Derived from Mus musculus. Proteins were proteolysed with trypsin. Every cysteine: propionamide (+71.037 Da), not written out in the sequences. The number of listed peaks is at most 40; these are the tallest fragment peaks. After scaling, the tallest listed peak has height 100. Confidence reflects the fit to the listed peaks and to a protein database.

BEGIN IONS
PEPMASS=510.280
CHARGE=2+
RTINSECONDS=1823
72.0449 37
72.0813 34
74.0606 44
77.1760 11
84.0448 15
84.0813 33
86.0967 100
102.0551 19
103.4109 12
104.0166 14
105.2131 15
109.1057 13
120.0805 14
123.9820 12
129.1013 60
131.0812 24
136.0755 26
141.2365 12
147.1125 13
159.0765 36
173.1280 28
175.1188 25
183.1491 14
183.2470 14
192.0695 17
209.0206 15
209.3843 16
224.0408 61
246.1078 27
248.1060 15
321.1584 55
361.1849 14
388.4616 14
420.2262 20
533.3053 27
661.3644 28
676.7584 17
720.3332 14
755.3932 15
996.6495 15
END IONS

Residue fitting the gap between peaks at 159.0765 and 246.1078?
Observed 87.0313, residue mass 87.0320, matched to serine (S).

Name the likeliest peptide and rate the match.
TGSLQLVCK 0.99

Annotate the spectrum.
72.0813: immonium V
74.0606: a1
84.0448: immonium Q-NH3
84.0813: immonium K-NH3
86.0967: immonium L/I
129.1013: y1-H2O
131.0812: a2
147.1125: y1
159.0765: b2
246.1078: b3
321.1584: y2
420.2262: y3
533.3053: y4
661.3644: y5